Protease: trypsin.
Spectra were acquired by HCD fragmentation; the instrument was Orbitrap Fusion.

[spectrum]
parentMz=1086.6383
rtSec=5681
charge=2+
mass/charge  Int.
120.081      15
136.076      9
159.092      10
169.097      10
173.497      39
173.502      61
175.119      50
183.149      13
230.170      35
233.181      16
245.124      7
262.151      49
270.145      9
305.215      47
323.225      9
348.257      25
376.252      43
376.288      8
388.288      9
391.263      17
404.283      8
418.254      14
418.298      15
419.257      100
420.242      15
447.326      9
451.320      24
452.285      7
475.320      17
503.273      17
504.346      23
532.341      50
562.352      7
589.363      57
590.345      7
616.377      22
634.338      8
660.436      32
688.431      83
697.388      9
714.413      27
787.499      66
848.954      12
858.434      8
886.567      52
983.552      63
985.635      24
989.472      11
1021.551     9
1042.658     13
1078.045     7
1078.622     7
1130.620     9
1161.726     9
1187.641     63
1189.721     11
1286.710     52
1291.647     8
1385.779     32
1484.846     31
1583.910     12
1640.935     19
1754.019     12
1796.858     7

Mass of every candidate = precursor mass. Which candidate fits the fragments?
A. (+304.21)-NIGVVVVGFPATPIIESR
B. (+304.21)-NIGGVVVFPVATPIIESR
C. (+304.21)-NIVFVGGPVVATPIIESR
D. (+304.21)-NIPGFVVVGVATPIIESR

A

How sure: confident
Peak labels: imm. F = 120.081 | PA internal = 169.097 | y1+ = 175.119 | y2-NH3+ = 245.124 | y2+ = 262.151 | PAT internal = 270.145 | intact tag = 305.215 | a1+ = 391.263 | b1+ = 419.257 | a2+ = 504.346 | b2+ = 532.341 | b3+ = 589.363 | a4+ = 660.436 | b4+ = 688.431 | y6-NH3+ = 697.388 | y6+ = 714.413 | b5+ = 787.499 | b6+ = 886.567 | y9+ = 983.552 | b7+ = 985.635 | b8+ = 1042.658 | y10+ = 1130.620 | a9+ = 1161.726 | y11+ = 1187.641 | b9+ = 1189.721 | y12+ = 1286.710 | y13+ = 1385.779 | y14+ = 1484.846 | y15+ = 1583.910 | y16+ = 1640.935 | y17+ = 1754.019